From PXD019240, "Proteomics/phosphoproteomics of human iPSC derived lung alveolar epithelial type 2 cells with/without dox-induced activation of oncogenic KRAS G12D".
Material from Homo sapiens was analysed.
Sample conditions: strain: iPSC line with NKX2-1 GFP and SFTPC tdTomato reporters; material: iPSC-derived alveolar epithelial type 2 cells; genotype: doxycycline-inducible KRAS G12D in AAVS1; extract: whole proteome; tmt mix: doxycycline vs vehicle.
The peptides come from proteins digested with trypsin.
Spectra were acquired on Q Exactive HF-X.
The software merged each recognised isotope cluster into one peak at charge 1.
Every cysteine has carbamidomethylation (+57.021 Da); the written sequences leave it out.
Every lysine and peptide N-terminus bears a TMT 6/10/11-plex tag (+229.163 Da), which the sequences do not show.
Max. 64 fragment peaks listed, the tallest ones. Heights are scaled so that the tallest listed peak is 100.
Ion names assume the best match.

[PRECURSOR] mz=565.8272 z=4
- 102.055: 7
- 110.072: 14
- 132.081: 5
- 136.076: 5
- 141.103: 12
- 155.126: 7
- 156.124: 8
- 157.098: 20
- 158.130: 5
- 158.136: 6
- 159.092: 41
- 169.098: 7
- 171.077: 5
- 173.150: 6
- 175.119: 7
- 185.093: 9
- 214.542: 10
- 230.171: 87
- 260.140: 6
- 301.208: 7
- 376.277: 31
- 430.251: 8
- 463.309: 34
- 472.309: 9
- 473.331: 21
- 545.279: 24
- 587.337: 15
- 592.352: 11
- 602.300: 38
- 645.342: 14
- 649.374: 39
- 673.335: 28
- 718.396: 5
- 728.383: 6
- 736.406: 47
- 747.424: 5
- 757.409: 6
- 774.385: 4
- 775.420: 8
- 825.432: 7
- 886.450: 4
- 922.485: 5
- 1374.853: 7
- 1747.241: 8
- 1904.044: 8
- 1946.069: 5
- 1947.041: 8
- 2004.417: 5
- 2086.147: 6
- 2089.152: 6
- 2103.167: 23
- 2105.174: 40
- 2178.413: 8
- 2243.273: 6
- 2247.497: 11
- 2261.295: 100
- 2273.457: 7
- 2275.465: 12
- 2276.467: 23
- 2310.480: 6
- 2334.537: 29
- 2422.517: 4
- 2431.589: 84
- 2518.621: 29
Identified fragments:
mz,ion
102.055,immonium E
230.171,whole tag
376.277,y1
757.409,b5
886.450,b6
1374.853,y7
Putative peptide: QEAQAELQKRDEK (0.90)
Modifications: only the fixed ones | Mass error: +0.2 ppm | Bond coverage: 3 of 12 | Source protein: Protein diaphanous homolog 2 (DIAPH2, O60879) | Protein positions: 512-524 | Precursor neutral mass: 2259.280 Da